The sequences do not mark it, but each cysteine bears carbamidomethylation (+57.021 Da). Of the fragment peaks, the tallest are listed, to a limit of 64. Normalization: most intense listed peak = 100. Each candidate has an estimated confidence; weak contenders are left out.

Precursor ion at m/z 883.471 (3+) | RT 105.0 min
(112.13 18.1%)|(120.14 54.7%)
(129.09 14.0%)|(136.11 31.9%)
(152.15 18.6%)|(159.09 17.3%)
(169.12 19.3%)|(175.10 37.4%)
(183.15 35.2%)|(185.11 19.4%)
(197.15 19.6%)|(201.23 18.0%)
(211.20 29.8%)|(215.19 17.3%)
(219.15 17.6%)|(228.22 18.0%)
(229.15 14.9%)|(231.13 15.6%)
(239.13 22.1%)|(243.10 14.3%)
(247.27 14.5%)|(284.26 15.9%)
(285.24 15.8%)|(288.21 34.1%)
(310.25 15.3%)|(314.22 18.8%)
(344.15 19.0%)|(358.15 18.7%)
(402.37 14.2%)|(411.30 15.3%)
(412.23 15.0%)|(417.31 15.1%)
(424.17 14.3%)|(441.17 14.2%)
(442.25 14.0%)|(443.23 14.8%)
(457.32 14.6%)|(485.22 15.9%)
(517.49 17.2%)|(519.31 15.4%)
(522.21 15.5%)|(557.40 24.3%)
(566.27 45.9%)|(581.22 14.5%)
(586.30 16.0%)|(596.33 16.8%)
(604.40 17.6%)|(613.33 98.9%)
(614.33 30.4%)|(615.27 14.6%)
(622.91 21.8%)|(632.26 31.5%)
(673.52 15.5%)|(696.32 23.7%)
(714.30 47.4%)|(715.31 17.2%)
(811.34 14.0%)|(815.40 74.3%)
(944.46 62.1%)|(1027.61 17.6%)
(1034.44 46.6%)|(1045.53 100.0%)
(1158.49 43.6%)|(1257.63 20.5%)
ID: FTINGVGSSGNPLFVITETTPVELR
Assignment confidence: 0.99
Calculated mass: 2647.3857 Da; Matched intensity: 55%; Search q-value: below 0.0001; Source protein: Uncharacterized protein (SPN3US_0169, G5DER2); Organism: Salmonella phage; Neutral mass: 2647.391 Da; Order taken from the database: F1-V6, G7-N11, P21-V22
Explained peaks: 120.14 immonium F; 175.10 y(1); 231.13 b(2)-H2O; 288.21 y(2); 344.15 b(3)-H2O; 417.31 y(3); 557.40 b(12)-H2O 2+; 566.27 b(12) 2+; 596.33 y(5)-NH3; 613.33 y(5); 614.33 y(5) isotope; 622.91 b(13) 2+; 632.26 b(6); 696.32 b(14) 2+ or y(6)-H2O; 714.30 y(6); 715.31 y(6) isotope; 815.40 y(7); 944.46 y(8); 1034.44 b(11); 1045.53 y(9); 1158.49 y(10); 1257.63 y(11)

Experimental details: Source species: Salmonella phage SPN3US. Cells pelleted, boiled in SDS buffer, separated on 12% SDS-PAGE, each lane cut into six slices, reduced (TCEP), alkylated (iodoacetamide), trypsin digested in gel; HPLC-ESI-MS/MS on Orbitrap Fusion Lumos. Recorded for this sample: material: cells; medium: M9CA medium with glucose. Proteins were digested with trypsin. Which instrument? Orbitrap Fusion Lumos. Fragment masses are of low resolution, good to about 0.5 m/z.